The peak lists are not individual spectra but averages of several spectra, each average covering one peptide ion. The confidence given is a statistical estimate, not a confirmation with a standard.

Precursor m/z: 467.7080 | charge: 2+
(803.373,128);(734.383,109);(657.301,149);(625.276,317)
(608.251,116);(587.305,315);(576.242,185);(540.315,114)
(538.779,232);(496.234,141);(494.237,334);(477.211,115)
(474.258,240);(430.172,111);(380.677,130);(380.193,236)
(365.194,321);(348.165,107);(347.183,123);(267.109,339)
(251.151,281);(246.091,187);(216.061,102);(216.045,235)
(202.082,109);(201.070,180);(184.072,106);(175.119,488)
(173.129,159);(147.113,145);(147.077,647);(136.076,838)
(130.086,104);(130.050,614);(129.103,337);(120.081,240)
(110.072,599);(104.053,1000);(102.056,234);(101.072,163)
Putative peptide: MNLHEYQ
Est. probability: 99%
Mods: none | From protein: Succinate--CoA ligase [ADP-forming] subunit beta (sucC, P0A836) | Position in protein: 1-7 | Organism: Escherichia coli | Order not fixed by the main ion series: none
Interpreted peaks: 101.072 immonium Q, 102.056 immonium E, 104.053 immonium M, 110.072 immonium H, 130.050 y1-NH3, 136.076 immonium Y, 147.077 y1, 246.091 b2, 251.151 int(LH), 267.109 int(HE), 365.194 int(NLH), 380.193 int(LHE), 430.172 int(HEY), 494.237 int(NLHE), 496.234 b4, 576.242 y4, 608.251 b5-NH3, 625.276 b5, 803.373 y6

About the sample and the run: Sample: Escherichia coli. Fragmentation = HCD.